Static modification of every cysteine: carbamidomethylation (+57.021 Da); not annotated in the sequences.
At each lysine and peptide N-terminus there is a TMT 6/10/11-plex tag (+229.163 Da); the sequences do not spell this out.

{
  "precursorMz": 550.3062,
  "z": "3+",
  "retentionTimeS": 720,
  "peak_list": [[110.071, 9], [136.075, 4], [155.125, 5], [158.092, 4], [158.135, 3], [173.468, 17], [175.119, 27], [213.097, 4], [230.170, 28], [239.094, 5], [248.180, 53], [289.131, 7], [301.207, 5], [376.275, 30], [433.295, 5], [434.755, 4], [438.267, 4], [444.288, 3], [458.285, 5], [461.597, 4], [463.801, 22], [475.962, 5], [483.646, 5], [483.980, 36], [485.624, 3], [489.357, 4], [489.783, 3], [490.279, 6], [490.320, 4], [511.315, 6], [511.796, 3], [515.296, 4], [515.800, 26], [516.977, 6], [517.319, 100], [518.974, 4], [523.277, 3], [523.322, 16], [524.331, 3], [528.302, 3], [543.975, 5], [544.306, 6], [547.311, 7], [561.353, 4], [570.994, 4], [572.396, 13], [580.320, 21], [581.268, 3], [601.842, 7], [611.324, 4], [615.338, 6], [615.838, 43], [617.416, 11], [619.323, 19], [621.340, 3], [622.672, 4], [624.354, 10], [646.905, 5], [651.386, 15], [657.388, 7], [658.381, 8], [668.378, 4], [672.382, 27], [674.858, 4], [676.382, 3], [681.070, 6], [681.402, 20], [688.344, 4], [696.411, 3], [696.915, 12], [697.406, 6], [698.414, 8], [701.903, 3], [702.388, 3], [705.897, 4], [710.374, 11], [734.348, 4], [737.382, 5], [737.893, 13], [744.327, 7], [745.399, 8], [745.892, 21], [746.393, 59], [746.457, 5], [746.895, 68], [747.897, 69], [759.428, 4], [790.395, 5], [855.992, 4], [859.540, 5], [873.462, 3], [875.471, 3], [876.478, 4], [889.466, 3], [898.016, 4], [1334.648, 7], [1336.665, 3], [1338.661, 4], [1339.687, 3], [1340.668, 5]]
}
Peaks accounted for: {"158.092": "y_1-NH3", "175.119": "y_1", "230.170": "tag ion", "289.131": "y_2-NH3", "301.207": "b_1", "458.285": "b_4++", "490.279": "y_4", "515.800": "b_5++", "544.306": "parent-H2O+++", "580.320": "b_6++", "615.838": "b_7++", "619.323": "y_5", "672.382": "b_8++", "674.858": "y_9++", "734.348": "y_6"}
Likeliest peptide: AQKEN[+0.9840]EAIMR
ID confidence: 99%
PTMs: deamidation on N5
Formula: C64[13C]8H123N17[15N]2O22S
Calculated mass: 1647.9020 Da
Mass error: -3.2 ppm
Source protein: Ran-specific GTPase-activating protein 1-like protein (CTHT_0026550, G0S6K6)
Protein's organism: Chaetomium thermophilum

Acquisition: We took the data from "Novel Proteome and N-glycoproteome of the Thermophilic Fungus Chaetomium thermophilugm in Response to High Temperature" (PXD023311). Species of origin: Thermochaetoides thermophila. Sample details: strain: CGMCC 3.17990; material: mycelium; medium: CCM medium; time: 3 days growth; temperature: 30, 50 and 55 °C mixed in one TMT set; fraction: 8. Cleaved with trypsin. The instrument was Q Exactive Plus, and the fragmentation method was HCD.